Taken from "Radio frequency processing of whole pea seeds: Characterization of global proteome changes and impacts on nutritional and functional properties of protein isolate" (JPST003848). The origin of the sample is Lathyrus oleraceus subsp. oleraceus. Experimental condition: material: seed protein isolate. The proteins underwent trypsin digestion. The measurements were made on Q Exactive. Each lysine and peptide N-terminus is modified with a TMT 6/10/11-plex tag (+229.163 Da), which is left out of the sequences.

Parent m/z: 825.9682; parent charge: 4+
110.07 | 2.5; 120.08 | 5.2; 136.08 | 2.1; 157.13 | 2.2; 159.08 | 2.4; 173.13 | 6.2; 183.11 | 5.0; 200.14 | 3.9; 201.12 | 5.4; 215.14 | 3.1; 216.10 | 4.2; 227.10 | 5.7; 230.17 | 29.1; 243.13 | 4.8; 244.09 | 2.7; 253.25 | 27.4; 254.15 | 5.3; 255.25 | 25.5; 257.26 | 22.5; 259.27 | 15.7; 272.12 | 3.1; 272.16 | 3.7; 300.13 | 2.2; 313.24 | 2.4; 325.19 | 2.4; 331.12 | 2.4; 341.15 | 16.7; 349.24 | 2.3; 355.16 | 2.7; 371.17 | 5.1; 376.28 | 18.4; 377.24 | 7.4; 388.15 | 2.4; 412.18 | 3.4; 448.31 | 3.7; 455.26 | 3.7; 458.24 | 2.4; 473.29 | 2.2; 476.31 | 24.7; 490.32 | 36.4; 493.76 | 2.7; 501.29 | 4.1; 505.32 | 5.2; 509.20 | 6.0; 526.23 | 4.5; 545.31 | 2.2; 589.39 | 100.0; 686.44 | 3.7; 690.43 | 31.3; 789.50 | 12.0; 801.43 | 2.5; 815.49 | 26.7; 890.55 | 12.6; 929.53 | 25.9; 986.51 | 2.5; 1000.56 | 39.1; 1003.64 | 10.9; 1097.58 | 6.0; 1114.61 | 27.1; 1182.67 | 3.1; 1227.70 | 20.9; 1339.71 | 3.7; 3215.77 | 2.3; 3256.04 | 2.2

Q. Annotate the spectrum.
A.
- 120.08: imm. F
- 159.08: int. SA
- 173.13: int. IS-CO
- 183.11: int. IS-H2O
- 201.12: int. IS
- 215.14: int. LT
- 216.10: int. SQ
- 227.10: int. PE
- 230.17: cleaved tag
- 243.13: int. IE
- 244.09: int. EN
- 254.15: int. AIS-H2O
- 272.12: int. DGV
- 272.16: int. AIS
- 300.13: int. NAN
- 331.12: int. SQD
- 341.15: int. PEN
- 349.24: a1
- 376.28: y1
- 377.24: b1
- 388.15: int. SQDG
- 412.18: int. PENA
- 448.31: a2
- 473.29: y2-NH3
- 476.31: b2
- 490.32: y2
- 526.23: int. PENAN
- 589.39: b3
- 686.44: b4
- 690.43: y4
- 789.50: y5
- 815.49: b5
- 890.55: y6
- 929.53: b6
- 1000.56: b7
- 1003.64: y7
- 1097.58: b8-NH3
- 1114.61: b8
- 1227.70: b9
- 1339.71: b10-NH3

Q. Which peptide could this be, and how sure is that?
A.
  FVLPENANIEAISAISQDGVLTVTVNK	secure, 99%